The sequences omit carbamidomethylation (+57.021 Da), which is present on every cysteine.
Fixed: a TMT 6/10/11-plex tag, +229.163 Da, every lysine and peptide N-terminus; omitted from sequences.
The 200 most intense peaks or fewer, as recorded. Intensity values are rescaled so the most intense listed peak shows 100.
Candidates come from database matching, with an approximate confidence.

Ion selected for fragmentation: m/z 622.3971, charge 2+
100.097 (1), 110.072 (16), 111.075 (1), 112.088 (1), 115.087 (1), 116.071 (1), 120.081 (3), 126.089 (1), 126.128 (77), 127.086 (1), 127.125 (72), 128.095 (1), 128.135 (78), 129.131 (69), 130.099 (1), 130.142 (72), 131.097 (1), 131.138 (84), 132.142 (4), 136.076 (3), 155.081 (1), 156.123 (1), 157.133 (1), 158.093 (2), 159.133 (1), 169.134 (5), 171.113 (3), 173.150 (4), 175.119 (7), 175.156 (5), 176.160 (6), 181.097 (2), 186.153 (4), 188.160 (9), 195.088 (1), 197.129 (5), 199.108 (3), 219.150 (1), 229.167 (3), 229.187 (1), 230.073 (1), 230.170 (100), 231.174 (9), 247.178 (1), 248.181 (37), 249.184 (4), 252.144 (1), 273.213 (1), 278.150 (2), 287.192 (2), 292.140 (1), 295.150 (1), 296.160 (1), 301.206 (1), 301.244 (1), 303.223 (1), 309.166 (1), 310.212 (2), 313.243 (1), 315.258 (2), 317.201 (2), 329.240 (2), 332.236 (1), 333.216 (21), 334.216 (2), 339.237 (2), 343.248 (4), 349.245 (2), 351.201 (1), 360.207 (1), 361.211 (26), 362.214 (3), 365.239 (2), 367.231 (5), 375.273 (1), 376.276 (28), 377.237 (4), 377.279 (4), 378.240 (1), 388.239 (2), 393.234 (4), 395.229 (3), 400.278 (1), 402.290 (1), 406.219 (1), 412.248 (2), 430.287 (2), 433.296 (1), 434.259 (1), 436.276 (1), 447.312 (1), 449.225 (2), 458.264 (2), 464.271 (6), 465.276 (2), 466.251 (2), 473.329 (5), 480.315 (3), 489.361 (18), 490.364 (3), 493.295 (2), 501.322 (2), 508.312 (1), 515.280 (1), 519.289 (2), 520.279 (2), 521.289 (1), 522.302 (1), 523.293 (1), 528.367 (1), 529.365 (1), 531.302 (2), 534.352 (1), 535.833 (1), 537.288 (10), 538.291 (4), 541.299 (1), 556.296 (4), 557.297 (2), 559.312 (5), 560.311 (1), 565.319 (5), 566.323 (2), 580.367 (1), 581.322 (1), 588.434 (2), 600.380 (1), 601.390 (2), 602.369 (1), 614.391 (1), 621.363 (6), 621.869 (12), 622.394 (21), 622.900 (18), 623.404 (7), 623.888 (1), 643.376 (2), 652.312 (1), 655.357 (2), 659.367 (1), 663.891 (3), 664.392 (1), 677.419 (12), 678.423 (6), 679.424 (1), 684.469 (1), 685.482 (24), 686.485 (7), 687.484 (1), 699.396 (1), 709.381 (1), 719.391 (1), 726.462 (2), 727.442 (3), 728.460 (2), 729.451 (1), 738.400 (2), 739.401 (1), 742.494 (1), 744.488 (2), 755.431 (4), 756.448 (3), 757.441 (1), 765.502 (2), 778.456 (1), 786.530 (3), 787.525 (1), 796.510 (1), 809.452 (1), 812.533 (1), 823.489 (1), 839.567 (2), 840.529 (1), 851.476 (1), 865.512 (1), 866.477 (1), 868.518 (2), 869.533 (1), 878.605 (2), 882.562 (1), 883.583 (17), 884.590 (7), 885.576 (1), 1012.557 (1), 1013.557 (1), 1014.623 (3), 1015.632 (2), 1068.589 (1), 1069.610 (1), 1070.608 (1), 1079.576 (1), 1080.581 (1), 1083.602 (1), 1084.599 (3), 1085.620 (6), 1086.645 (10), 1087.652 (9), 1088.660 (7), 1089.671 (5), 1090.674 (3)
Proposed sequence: MPTPVIK
Confidence: 0.99
Modifications: only the fixed ones | Elemental formula: C52[13C]8H104N10[15N]2O13S | Monoisotopic mass: 1242.7776 Da | Precursor error: +1.7 ppm | Bond coverage: 6 of 6 | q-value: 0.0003 | Measured neutral mass: 1242.780 Da
Peak labels:
| m/z | ion |
|---|---|
| 126.128 | tag reporter |
| 127.125 | tag reporter |
| 128.135 | tag reporter |
| 129.131 | tag reporter |
| 130.142 | tag reporter |
| 131.138 | tag reporter |
| 132.142 | tag reporter+i |
| 230.170 | intact tag |
| 231.174 | intact tag+i |
| 278.150 | int. PTP-H2O |
| 296.160 | int. PTP |
| 310.212 | int. PVI |
| 333.216 | a1 |
| 334.216 | a1+i |
| 343.248 | y4^2 |
| 361.211 | b1 |
| 362.214 | b1+i |
| 376.276 | y1 |
| 377.279 | y1+i |
| 395.229 | int. PTPV |
| 458.264 | b2 |
| 489.361 | y2 |
| 490.364 | y2+i |
| 508.312 | int. PTPVI |
| 541.299 | b3-H2O |
| 559.312 | b3 |
| 560.311 | b3+i |
| 588.434 | y3 |
| 622.394 | p^2 |
| 622.900 | p^2+i |
| 623.404 | p^2+2i |
| 685.482 | y4 |
| 686.485 | y4+i |
| 687.484 | y4+2i |
| 727.442 | a5 |
| 755.431 | b5 |
| 786.530 | y5 |
| 840.529 | a6 |
| 868.518 | b6 |
| 883.583 | y6 |
| 884.590 | y6+i |

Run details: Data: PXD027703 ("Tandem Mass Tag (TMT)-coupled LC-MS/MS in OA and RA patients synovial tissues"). The biological source of the sample is Homo sapiens. The sample: run type: fraction series; material: synovial tissue; mixed groups: rheumatoid arthritis pools and osteoarthritis pools; extract: high pH reversed-phase peptide fraction. The peptides come from proteins digested with trypsin. Spectra from Q Exactive, fragmentation method HCD.